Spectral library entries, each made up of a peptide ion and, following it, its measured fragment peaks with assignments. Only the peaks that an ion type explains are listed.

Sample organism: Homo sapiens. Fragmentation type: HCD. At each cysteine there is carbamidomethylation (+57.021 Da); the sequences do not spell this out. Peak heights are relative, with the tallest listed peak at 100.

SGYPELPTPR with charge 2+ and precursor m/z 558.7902
136.076	95	immonium Y
145.061	3	b2
175.120	5	y1
199.109	9	PT internal
227.103	35	PE internal
255.145	4	y2-NH3
261.123	1	YP internal
272.174	4	y2
308.125	6	b3
340.188	17	PEL internal
373.221	2	y3
396.223	3	y7-H2O 2+
405.231	65	y7 2+
452.265	6	y4-H2O
470.274	57	y4
486.762	4	y8 2+
583.358	35	y5
712.402	21	y6
792.432	2	y7-NH3
809.454	100	y7
Assignment confidence: 0.99

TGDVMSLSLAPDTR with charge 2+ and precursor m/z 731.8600
159.077	11	b2
173.129	7	SL-CO internal
175.120	9	y1
201.126	7	SL internal
213.087	8	PD internal
274.104	63	b3
276.167	96	y2
345.180	10	a4
373.174	12	b4
488.249	100	y4
559.287	53	y5
672.372	18	y6
686.320	13	b7-H2O
759.401	77	y7
872.493	13	y8
959.516	39	y9
1090.548	17	y10
Assignment confidence: 0.90